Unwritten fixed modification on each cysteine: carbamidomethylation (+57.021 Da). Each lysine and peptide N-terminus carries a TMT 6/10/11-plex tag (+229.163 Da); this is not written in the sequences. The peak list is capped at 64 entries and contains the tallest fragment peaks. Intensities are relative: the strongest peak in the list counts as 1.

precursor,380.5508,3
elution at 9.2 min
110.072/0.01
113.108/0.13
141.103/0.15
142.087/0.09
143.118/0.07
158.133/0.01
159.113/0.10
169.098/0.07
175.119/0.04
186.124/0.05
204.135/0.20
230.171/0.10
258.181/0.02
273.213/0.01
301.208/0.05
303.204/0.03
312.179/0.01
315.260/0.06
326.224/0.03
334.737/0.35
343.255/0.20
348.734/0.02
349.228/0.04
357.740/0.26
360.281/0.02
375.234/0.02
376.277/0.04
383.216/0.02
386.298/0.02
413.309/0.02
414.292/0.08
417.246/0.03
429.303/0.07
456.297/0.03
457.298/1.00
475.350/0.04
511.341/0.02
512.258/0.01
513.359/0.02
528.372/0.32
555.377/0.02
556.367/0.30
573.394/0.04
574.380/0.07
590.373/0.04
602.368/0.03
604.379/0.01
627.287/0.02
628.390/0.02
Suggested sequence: ALVDEAHR (90%)
Modifications: only the fixed ones; Molecular formula: C46[13C]4H83N14[15N]O15; Precursor mass error: +0.7 ppm; Share of listed intensity explained: 10%; Bonds covered: 7 of 7; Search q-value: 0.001; Order not shown by the fragments: none
Marked peaks:
110.07 H immonium
175.12 y_1
230.17 whole tag
273.21 a_1
301.21 b_1
312.18 y_2
383.22 y_3
386.30 a_2
414.29 b_2
512.26 y_4
513.36 b_3
627.29 y_5
628.39 b_4

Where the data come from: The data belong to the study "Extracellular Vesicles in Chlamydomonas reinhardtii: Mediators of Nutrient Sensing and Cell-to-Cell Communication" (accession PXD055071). The sample analysed here came from Chlamydomonas reinhardtii. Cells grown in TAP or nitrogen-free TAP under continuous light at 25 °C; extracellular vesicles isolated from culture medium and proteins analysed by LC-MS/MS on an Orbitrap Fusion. Conditions of this sample: material: extracellular vesicles from culture medium. Digest: trypsin. Which instrument and fragmentation? Orbitrap Fusion and HCD.